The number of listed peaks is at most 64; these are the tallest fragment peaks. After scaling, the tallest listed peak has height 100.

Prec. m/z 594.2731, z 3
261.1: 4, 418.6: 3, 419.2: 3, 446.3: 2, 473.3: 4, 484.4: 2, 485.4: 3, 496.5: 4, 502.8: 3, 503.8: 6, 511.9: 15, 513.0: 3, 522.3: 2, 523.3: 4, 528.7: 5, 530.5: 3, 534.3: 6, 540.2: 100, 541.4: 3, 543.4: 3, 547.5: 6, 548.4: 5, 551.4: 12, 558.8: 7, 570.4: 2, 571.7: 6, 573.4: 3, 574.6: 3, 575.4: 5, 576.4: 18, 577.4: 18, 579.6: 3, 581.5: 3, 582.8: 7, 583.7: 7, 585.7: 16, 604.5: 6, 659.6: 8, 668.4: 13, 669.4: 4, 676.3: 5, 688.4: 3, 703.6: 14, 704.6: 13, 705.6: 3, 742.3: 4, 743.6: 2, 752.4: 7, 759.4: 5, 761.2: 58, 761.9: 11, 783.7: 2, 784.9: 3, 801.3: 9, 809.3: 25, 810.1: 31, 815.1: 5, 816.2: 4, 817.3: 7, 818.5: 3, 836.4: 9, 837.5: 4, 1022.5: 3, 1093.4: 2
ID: YPNAELAWC[Carbamidomethyl]QEEHK[Label:13C(6)] 99%
Mods: carbamidomethylation on C9 and a heavy SILAC label on K14
Formula: C72[13C]6H111N21O25S
Precursor error: -0.4 ppm
Explained intensity: 48%
Cleavages seen: 10 of 13
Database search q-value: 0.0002
From protein: 2-oxoglutarate dehydrogenase complex component E1 (Ogdh, Q60597)
Taxon: Mus musculus
Precursor neutral mass: 1779.797 Da
What each peak is: b2 261.1, y3 419.2, b4 446.3, y7++ 511.9, y13+++ 540.2, b5 575.4, y10++ 668.4, y5 676.3, b6 688.4, y11++ 703.6, b7 759.4, y12++ 761.2, y13++ 809.3, y6 836.4, y6 iso1 837.5, y7 1022.5, y8 1093.4

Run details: The sample was sourced from Mus musculus. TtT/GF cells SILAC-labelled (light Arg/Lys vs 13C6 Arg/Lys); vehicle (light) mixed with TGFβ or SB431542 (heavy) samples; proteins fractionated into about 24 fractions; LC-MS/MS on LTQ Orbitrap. Conditions of this sample: strain: TtT/GF; material: cultured cells; silac mix: vehicle (light) and SB431542 TGFβ receptor I inhibitor (heavy); fraction: fraction 5. Cleaved with trypsin. Instrument for these spectra: LTQ Orbitrap. Fragment m/z values are accurate only to about 0.5.